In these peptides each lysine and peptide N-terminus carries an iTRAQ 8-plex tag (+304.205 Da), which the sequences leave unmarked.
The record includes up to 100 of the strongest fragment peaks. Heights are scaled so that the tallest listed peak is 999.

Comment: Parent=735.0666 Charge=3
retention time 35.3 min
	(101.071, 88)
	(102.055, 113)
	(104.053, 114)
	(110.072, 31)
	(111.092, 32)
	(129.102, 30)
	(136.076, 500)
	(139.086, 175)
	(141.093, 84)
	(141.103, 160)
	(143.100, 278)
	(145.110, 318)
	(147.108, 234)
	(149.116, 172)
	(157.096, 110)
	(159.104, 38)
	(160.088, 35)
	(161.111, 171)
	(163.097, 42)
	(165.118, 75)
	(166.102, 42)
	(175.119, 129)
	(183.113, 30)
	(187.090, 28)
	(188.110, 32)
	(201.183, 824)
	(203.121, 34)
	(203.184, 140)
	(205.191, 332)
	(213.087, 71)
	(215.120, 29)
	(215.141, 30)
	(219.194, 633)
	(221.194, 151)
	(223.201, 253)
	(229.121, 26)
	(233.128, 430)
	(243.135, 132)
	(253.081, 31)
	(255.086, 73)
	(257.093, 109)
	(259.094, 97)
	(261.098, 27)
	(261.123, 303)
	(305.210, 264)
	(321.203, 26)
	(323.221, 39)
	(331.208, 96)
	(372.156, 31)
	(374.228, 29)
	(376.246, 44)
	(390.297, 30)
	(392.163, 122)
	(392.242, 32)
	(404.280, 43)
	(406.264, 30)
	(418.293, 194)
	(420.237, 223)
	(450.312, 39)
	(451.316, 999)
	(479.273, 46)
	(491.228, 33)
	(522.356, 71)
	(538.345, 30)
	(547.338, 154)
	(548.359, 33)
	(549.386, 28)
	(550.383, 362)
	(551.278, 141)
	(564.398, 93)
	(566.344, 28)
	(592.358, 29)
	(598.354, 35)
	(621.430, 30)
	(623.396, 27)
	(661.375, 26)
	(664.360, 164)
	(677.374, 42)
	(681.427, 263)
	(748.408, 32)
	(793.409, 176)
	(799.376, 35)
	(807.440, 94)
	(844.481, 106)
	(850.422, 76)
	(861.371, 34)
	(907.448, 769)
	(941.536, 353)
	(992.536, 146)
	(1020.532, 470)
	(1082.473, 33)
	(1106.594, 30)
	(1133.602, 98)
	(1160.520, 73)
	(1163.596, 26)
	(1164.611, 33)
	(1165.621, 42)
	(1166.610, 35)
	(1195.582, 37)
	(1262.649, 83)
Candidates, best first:
  DMLEGGILEPYMVK - 99%
Formula: C85[13C]14H163N21[15N]2O28S2
Precursor error: -5.0 ppm
Cleavages seen: 13 of 13
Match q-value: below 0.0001
Interpreted peaks:
y1	451.316
y2	550.383
y3	681.427
y4	844.481
y5	941.536
b1	420.237
b2	551.278
b3	664.360
b4	793.409
b5	850.422
b6	907.448
b7	1020.532
b8	1133.602
b9	1262.649
a1	392.242
a7	992.536
int(PYM)	392.163
int(PYMV)	491.228
immonium E	102.055
immonium M	104.053
immonium Y	136.076
cleaved tag	305.210

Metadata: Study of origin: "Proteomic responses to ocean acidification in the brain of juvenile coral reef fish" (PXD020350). Sample source (organism): Acanthochromis polyacanthus. Sample details: material: whole brain; time: juvenile, 5 weeks old; extract: protein, tryptic peptides, SCX fractionated; mixed channels: control and elevated CO2 (short-term, long-term, inter-generational) for sensitive and tolerant parental phenotypes. Protease for the digest: trypsin. Data acquired on Q Exactive HF.